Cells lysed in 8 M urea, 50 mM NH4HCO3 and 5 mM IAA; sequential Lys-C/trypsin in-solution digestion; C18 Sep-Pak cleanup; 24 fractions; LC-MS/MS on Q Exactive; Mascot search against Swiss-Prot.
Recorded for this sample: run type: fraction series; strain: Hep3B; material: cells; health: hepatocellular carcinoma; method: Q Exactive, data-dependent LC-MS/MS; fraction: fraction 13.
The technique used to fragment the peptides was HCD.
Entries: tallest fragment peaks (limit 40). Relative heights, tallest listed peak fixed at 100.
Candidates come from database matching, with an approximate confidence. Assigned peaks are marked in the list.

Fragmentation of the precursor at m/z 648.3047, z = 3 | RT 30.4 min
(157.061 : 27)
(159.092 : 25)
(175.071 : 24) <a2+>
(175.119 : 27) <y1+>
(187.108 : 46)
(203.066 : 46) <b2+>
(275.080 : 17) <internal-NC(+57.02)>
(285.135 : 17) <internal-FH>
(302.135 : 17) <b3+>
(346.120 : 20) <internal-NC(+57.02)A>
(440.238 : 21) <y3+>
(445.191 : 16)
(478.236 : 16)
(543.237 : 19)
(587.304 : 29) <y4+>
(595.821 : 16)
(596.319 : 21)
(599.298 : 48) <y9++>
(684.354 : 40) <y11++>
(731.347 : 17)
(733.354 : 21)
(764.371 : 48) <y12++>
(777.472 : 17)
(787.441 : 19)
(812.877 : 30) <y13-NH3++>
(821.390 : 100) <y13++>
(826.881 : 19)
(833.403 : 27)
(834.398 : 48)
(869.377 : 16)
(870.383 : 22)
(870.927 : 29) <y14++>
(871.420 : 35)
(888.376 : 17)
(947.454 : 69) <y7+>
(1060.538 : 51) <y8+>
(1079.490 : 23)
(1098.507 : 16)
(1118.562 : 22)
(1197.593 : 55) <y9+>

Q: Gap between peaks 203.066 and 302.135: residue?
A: The residue mass of valine (V) is 99.068, which matches the gap of 99.069.

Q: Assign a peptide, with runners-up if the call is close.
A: SDVNC(+57.02)AVHLC(+57.02)SLFHQR - 99%

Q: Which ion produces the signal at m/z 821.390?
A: m/z: 821.390 | Ion: y13++ | Description: the last 13 residues (NCAVHLCSLFHQR), charge 2+

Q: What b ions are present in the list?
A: b2 and b3.